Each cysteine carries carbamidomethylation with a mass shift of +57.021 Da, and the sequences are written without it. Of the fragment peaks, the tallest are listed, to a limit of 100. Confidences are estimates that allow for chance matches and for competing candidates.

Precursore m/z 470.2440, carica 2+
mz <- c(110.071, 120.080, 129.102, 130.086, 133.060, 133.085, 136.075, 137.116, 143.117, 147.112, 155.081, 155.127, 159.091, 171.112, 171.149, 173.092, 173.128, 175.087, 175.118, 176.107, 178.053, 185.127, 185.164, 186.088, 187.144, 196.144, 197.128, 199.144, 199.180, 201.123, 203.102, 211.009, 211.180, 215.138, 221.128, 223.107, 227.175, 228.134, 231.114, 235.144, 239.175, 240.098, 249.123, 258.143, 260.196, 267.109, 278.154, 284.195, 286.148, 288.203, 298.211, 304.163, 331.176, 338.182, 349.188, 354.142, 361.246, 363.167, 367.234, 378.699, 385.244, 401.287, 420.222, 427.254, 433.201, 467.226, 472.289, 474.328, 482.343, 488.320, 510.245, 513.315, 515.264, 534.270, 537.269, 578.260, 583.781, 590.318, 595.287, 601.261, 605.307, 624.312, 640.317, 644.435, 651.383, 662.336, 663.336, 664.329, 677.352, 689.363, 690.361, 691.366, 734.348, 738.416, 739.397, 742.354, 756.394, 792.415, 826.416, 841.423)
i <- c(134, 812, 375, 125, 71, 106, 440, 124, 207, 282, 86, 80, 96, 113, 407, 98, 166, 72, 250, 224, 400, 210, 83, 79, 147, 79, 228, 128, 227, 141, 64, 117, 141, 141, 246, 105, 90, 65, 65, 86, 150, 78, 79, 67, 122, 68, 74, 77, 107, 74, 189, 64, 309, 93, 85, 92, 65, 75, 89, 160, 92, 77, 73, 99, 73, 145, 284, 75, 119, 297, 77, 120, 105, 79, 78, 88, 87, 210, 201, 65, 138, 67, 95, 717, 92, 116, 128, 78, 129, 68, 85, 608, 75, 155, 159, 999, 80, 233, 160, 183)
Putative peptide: FTTYEIR(+10) (prob. 95%)
Mods: a heavy SILAC label on R7; Elemental formula: C37[13C]6H64N6[15N]4O13; Theoretical neutral mass: 938.4737 Da; Explained intensity: 20%; Bond coverage: 6 of 6; Source protein: Sorting nexin-3 (SNX3, O60493); Position in protein: 46-52
What each peak is: 120.080 is F immonium, 136.075 is Y immonium, 185.127 is y1, 221.128 is a2, 231.114 is b2-H2O, 249.123 is b2, 298.211 is y2, 427.254 is y3, 590.318 is y4, 691.366 is y5, 792.415 is y6

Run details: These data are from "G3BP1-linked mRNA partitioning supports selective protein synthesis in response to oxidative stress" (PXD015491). Species sampled: Homo sapiens. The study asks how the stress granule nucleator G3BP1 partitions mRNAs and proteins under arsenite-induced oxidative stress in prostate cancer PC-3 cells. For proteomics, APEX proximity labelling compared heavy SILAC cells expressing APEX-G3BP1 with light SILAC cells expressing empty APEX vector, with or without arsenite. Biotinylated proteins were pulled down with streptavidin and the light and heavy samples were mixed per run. Proteins were digested with trypsin. MS2 spectra: HCD, acquired on Orbitrap Fusion Lumos.